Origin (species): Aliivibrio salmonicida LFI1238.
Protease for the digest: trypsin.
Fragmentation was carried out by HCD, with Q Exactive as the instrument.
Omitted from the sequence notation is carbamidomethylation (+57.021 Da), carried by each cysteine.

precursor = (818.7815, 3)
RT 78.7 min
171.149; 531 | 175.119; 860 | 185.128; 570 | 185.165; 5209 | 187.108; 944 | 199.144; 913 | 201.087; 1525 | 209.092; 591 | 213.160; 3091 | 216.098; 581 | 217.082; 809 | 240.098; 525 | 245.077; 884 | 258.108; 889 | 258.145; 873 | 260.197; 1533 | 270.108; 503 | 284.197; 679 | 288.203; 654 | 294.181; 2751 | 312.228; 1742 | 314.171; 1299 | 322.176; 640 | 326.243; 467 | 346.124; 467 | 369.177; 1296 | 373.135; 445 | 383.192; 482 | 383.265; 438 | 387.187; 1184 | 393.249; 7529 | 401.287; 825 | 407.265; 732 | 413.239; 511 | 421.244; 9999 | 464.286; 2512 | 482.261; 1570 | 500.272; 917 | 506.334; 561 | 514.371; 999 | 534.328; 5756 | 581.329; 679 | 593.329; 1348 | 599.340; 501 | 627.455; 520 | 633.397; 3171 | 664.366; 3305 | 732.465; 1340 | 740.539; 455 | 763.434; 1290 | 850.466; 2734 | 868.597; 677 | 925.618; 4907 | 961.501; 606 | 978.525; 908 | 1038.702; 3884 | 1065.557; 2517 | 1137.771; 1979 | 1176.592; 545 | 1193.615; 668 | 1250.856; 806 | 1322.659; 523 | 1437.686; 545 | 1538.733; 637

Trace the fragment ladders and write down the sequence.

The uncharged mass of the precursor at m/z 818.7815 (3+) is 2453.323 Da.

y ladder, starting at 19.018 for water plus a proton, read from the C-terminus:
y2 260.197: +241.179 = a mass that would fit K + L/I
y3 407.265: +147.068 = F
y4 464.286: +57.021 = G
y5 593.329: +129.043 = E
y6 664.366: +71.037 = A
y7 763.434: +99.068 = V
y8 850.466: +87.032 = S
y9 978.525: +128.059 = Q
y10 1065.557: +87.032 = S
y11 1193.615: +128.058 = Q
y12 1322.659: +129.044 = E
y13 1437.686: +115.027 = D
y14 1538.733: +101.047 = T
From the final y ion to the whole peptide (MH+): 915.60 = a gap that this step does not resolve

b fragments, read from the N-terminus, starting with one proton (1.007):
b2 209.092: +208.085 = a mass that would fit A + H
b3 322.176: +113.084 = L/I
b4 421.244: +99.068 = V
b5 534.328: +113.084 = L/I
b6 633.397: +99.069 = V
b7 732.465: +99.068 = V

Across the two ladders, b 732.465 to the complement of y 1538.733: 184.14 = a mass that would fit A + L/I

That gives [gap 208.085]LVLVV[gap 184.14]TDEQSQSVAEGF[gap 241.179]; these steps do not settle the rest. I and L are not distinguished.

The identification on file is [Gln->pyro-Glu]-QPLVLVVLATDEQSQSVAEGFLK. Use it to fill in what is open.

The gap of 208.085 is [Gln->pyro-Glu]-QP, calculated 208.085.
The gap of 184.14 is LA, calculated 184.121.
The gap of 241.179 is LK, calculated 241.179.
Total: 2453.305 Da calculated, 2453.323 Da from the precursor.

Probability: 0.90
Fragment ions:
- 260.197: y2
- 407.265: y3
- 464.286: y4
- 593.329: y5
- 664.366: y6
- 763.434: y7
- 850.466: y8
- 978.525: y9
- 1065.557: y10
- 1193.615: y11
- 1322.659: y12
- 1437.686: y13
- 1538.733: y14
- 209.092: b2
- 322.176: b3
- 421.244: b4
- 534.328: b5
- 633.397: b6
- 732.465: b7
- 961.501: y9-17
- 1176.592: y11-17
- 294.181: a3
- 393.249: a4
- 506.334: a5
- 171.149: int VV-28
- 185.128: int LA
- 185.165: int LV-28
- 187.108: int SV
- 199.144: int VV
- 201.087: int AE
- 213.160: int LV
- 216.098: int QS
- 217.082: int TD
- 240.098: int EQ-18
- 245.077: int DE
- 258.108: int EQ
- 258.145: int SVA
- 284.197: int VLA
- 312.228: int VLV
- 326.243: int LVL
- 346.124: int TDE
- 373.135: int DEQ
- 383.265: int VVLA
- 387.187: int SVAE